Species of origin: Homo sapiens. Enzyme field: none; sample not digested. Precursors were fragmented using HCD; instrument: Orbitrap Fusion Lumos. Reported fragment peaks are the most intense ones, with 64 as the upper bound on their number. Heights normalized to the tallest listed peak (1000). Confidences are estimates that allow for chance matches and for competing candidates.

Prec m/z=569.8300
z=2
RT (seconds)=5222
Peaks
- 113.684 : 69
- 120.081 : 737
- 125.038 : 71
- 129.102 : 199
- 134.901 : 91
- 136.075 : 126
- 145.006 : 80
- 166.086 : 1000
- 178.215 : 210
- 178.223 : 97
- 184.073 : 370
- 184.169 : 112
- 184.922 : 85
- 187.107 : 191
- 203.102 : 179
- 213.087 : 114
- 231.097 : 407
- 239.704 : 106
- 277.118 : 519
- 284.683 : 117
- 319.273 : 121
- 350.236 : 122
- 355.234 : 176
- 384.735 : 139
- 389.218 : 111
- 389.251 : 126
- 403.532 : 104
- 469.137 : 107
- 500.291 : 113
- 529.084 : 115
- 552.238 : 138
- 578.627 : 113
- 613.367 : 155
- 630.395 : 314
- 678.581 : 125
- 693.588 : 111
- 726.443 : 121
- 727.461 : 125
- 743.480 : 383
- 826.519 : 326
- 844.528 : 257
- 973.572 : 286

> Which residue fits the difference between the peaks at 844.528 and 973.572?
Measured gap 129.044 versus residue mass 129.043: a match to glutamate (E).

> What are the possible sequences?
* KFIQLLTEF [99%]

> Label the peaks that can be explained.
{"166.086": "y1", "389.251": "b3", "630.395": "b5", "743.480": "b6", "844.528": "b7", "973.572": "b8", "277.118": "y2-H2O", "500.291": "b4-NH3", "613.367": "b5-NH3", "826.519": "b7-H2O", "203.102": "int TE-CO", "213.087": "int TE-H2O", "231.097": "int TE", "355.234": "int IQL", "389.218": "int FIQ", "120.081": "immonium F"}

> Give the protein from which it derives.
ATPase family AAA domain-containing protein 5 (ATAD5, Q96QE3), residues 1491 to 1499.

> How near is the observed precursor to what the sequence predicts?
The expected m/z is 569.8290, making the error +1.8 ppm.

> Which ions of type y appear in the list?
y1.

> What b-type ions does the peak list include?
b3, b5, b6, b7 and b8.